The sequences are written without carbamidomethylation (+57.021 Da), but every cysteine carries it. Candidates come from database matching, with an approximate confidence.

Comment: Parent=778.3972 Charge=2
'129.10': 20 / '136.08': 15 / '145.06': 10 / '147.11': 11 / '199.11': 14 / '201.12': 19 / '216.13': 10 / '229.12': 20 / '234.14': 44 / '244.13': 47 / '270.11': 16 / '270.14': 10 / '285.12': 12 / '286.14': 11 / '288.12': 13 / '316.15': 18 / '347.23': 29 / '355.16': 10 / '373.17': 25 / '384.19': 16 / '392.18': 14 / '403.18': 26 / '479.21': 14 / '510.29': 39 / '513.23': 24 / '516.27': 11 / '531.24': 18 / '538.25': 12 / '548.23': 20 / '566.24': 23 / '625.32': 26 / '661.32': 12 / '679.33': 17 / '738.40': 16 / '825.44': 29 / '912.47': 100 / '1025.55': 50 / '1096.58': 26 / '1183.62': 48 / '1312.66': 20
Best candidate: SGVESAISSLDYISK
Probability: 99%
Mods: none
Chemical formula: C67H110N16O26
Error: +1.4 ppm
Matched intensity: 84%
Protein: Guanine nucleotide exchange factor VAV3 (VAV3, Q9UKW4)
Observed mass: 1554.780 Da
Order not shown by the fragments: S1-G2
Fragment annotation:
| m/z | ion |
|---|---|
| 129.10 | y1-18 |
| 136.08 | immonium Y |
| 145.06 | b2 |
| 147.11 | y1 |
| 201.12 | int. IS |
| 216.13 | a3 |
| 229.12 | int. VE |
| 234.14 | y2 |
| 244.13 | b3 |
| 270.11 | int. ESA-18 |
| 286.14 | int. GVE |
| 288.12 | int. ESA |
| 316.15 | int. VES |
| 347.23 | y3 |
| 355.16 | b4-18 |
| 373.17 | b4 |
| 392.18 | int. LDY |
| 403.18 | int. SSLD |
| 479.21 | int. SLDY |
| 510.29 | y4 |
| 513.23 | b6-18 |
| 531.24 | b6 |
| 625.32 | y5 |
| 738.40 | y6 |
| 825.44 | y7 |
| 912.47 | y8 |
| 1025.55 | y9 |
| 1096.58 | y10 |
| 1183.62 | y11 |
| 1312.66 | y12 |

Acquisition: Sampled organism(s): Homo sapiens. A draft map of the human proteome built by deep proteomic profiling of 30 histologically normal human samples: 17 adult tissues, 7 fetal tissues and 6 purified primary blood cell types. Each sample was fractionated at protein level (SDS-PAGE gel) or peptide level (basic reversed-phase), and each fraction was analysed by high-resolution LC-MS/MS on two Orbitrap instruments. For these spectra the fragmentation method was HCD.